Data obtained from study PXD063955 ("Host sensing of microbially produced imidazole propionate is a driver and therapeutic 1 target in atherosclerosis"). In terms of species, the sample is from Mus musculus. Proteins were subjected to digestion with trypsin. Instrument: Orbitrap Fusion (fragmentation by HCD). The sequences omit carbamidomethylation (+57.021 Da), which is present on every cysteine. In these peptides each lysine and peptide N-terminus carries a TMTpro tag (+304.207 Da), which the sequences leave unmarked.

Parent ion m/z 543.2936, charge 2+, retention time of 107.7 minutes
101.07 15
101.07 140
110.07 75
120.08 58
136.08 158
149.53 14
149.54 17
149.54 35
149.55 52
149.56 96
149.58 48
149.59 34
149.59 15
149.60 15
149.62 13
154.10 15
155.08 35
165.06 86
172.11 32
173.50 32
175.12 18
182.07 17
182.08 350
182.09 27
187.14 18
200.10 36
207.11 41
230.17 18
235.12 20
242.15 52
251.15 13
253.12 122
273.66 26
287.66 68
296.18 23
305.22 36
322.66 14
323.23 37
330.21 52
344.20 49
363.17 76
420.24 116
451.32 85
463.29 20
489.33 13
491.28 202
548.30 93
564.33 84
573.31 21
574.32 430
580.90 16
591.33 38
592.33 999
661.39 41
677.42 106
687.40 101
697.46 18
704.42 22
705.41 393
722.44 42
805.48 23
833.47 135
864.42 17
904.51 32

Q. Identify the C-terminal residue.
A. Tyrosine, i.e. Y.

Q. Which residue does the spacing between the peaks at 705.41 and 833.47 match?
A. The separation is 128.06, consistent with glutamine (Q) at residue mass 128.06.

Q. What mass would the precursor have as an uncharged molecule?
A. The calculation (m/z − 1.00728) × 2 returns 1084.573 Da.

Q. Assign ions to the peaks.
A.
mz,ion
101.07,immonium Q
136.08,immonium Y
172.11,int. QA-CO
182.08,y1
200.10,int. QA
242.15,int. IQ
253.12,y2
305.22,cleaved tag
363.17,y3-H2O
420.24,b1
463.29,a2
491.28,b2
564.33,a3
574.32,b3-H2O
592.33,b3
677.42,a4
687.40,b4-H2O
705.41,b4
805.48,a5
833.47,b5
904.51,b6

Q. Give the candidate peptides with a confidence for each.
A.
1) DATIQAY: 99%

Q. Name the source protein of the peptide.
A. Lysosome-associated membrane glycoprotein 1 (Lamp1, P11438), residues 166 to 172.

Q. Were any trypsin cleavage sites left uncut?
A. Count: 0.

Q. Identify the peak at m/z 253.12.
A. The ion observed at m/z 253.12 is y2. It represents the last 2 residues (AY), charge 1+.